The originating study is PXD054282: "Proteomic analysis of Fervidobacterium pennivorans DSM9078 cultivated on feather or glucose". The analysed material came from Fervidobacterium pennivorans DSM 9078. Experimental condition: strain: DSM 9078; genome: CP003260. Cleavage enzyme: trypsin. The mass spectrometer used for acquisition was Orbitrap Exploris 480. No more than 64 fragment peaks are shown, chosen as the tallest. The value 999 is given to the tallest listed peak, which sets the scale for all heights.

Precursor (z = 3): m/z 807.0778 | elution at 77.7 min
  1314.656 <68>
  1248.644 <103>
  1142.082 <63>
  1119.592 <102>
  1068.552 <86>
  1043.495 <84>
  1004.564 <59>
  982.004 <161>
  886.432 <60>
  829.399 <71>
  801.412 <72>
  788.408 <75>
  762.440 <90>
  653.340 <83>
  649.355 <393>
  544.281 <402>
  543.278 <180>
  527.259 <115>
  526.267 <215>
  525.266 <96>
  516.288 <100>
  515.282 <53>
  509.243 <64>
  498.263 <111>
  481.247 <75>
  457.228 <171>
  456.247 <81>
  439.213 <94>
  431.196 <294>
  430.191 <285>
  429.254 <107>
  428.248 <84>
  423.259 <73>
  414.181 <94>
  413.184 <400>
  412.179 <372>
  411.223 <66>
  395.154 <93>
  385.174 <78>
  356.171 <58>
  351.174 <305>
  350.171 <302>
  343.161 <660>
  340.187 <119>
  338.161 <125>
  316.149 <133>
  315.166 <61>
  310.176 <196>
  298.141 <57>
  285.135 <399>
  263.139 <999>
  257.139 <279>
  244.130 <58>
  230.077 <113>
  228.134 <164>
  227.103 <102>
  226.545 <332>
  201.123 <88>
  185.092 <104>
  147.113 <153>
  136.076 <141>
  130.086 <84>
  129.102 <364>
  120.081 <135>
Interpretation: HFATPVFDGAKEDEILPELYK
Confidence: confident, 99%
PTMs: none | Precursor mass error: +0.3 ppm | Bond coverage: 13 of 20 | From protein: DNA-directed RNA polymerase subunit beta (rpoB, H9UF09) | Residues: 1000-1020 | Species: Fervidobacterium pennivorans | Residues the ladder does not order: H1-F2, P5-V6, F7-A10, E14-I15, P17-E18
Fragment annotation: imm F 120.08 | y1-H2O+ 129.10 | y1-NH3+ 130.09 | imm Y 136.08 | y1+ 147.11 | a2+ 257.14 | b2+ 285.14 | y2+ 310.18 | b3-H2O+ 338.16 | LPE internal 340.19 | b3+ 356.17 | y3+ 423.26 | b4-H2O+ 439.21 | y5+ 649.36 | b6+ 653.34 | y6+ 762.44 | b15++ 829.40 | y17++ 982.00 | y8+ 1004.56 | b10+ 1043.50 | y9+ 1119.59 | y10+ 1248.64